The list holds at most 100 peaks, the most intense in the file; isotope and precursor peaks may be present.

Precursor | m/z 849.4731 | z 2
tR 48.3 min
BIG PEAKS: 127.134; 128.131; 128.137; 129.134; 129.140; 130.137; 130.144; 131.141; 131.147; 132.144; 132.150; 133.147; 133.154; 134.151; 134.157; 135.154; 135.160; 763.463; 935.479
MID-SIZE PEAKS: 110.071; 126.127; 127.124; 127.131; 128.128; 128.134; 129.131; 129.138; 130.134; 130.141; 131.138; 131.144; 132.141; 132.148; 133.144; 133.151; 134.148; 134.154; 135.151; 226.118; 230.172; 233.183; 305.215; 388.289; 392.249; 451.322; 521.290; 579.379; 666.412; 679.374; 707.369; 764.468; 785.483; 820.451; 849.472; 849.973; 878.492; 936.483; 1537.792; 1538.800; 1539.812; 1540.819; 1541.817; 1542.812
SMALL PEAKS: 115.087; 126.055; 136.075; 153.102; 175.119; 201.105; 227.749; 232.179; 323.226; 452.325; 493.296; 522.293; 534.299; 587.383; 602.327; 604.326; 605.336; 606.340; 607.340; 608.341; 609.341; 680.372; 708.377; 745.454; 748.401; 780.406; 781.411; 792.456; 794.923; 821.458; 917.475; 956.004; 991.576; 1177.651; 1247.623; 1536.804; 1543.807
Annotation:
y1 451.322
y2 579.379
y3 666.412
y4 763.463
y5 878.492
y6 991.576
y7 1177.651
b1 392.249
b2 521.290
b3 707.369
b4 820.451
b5 935.479
b8 1247.623
y4-H2O 745.454
b5-H2O 917.475
a2 493.296
a3 679.374
a4 792.456
p(2+) 849.472
tag ion 305.215
reporter ion 126.127
reporter ion 127.124
reporter ion 127.131
reporter ion 127.134
reporter ion 128.128
reporter ion 128.131
reporter ion 128.134
reporter ion 128.137
reporter ion 129.131
reporter ion 129.134
reporter ion 129.138
reporter ion 129.140
reporter ion 130.134
reporter ion 130.137
reporter ion 130.141
reporter ion 130.144
reporter ion 131.138
reporter ion 131.141
reporter ion 131.144
reporter ion 131.147
reporter ion 132.141
reporter ion 132.144
reporter ion 132.148
reporter ion 132.150
reporter ion 133.144
reporter ion 133.147
reporter ion 133.151
reporter ion 133.154
reporter ion 134.148
reporter ion 134.151
reporter ion 134.154
reporter ion 134.157
reporter ion 135.151
reporter ion 135.154
reporter ion 135.160
y1 isotope 452.325
b2 isotope 522.293
a3 isotope 680.372
b3 isotope 708.377
y4 isotope 764.468
b4 isotope 821.458
p(2+) isotope 849.973
b5 isotope 936.483
Rank 1: (+304.21)-SEWLDPSQK(+304.21), probability 0.99
Theoretical neutral mass: 1696.9281 Da | Mass error: +2.1 ppm | Explained intensity: 90% | Cleavages seen: 8 of 8 | Protein: Transcription intermediary factor 1-alpha (TRIM24, O15164) | Position in protein: 802-810 | Measured neutral mass: 1696.932 Da

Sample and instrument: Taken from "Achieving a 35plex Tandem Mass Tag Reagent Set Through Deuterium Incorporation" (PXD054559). Derived from Homo sapiens. The sample: material: cells. The proteins had been digested by trypsin. Fragmentation was carried out by HCD.